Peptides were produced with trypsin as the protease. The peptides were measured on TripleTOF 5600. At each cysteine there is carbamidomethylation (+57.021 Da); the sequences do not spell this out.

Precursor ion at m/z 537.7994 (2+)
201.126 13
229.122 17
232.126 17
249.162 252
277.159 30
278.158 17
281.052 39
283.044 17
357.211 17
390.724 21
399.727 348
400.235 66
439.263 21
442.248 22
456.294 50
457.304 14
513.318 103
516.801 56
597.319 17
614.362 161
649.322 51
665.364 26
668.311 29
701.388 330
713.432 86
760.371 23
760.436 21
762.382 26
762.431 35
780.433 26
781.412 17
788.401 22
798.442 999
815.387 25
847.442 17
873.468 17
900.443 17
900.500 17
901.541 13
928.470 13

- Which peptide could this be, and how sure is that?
  * YIPSTGPLAR, 99%

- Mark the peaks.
  - y4, 456.294
- y5, 513.318
- y6, 614.362
- y7, 701.388
- y8, 798.442
- y8++, 399.727
- b2, 277.159
- b9, 900.500
- y4-NH3, 439.263
- y8-H2O, 780.433
- y8-NH3, 781.412
- y8-H2O++, 390.724
- a2, 249.162

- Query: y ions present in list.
  y4, y5, y6, y7 and y8.

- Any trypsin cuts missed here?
  No missed sites.

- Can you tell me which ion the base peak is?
  The peak at m/z 798.442 belongs to y8, i.e. the last 8 residues (PSTGPLAR), charge 1+.